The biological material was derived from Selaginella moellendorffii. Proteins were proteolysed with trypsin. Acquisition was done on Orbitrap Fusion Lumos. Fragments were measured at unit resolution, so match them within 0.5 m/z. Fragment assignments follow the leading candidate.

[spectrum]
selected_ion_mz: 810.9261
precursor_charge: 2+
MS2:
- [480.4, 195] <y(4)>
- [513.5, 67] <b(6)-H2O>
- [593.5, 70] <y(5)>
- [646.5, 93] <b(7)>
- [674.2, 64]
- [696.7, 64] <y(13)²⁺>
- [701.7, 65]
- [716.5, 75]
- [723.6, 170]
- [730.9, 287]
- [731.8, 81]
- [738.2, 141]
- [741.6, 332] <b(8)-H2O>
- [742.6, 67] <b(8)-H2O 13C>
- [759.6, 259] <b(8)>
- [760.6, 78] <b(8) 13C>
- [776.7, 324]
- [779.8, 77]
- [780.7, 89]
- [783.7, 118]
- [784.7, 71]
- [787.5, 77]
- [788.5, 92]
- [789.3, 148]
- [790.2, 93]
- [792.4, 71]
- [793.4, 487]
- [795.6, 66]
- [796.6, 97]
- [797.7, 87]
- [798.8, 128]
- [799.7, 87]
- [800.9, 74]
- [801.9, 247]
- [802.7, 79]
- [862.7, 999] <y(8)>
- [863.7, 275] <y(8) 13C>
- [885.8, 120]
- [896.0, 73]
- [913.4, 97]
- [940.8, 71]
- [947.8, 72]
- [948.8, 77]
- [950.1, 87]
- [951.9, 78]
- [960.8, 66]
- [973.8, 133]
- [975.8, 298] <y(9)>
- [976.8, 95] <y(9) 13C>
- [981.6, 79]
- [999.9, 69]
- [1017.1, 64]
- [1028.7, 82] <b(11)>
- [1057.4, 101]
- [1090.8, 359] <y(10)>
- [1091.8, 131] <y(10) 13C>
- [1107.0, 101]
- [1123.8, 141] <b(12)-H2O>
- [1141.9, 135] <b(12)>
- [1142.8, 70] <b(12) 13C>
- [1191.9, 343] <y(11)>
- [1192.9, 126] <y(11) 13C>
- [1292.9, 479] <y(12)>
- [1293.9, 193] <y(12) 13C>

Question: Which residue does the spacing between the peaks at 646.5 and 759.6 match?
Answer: The gap comes to 113.1. The residue that fits is leucine or isoleucine (L/I), residue mass 113.1.

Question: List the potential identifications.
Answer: AGTVTTDLPTAIGEFK
Probability: 0.99
Alternatives: none